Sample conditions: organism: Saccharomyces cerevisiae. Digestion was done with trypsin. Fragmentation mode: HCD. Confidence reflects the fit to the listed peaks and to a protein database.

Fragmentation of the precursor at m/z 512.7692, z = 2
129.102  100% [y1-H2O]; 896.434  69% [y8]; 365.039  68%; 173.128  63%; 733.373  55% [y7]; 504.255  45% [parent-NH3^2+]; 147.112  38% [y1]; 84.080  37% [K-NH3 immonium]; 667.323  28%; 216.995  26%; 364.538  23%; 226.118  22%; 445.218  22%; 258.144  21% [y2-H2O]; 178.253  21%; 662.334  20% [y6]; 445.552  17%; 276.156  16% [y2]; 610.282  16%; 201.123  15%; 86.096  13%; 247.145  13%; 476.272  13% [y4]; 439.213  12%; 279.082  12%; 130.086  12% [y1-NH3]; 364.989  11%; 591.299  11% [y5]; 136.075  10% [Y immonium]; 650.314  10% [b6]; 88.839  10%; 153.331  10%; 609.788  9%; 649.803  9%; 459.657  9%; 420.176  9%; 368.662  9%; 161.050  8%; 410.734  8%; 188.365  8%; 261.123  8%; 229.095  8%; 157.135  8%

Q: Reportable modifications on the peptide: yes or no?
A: No reportable modification.

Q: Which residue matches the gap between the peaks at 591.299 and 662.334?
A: A gap of 71.035 fits alanine (A), residue mass 71.037.

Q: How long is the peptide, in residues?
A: It contains 9 residues.

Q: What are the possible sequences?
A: KYAADTVEK
Reliability: very high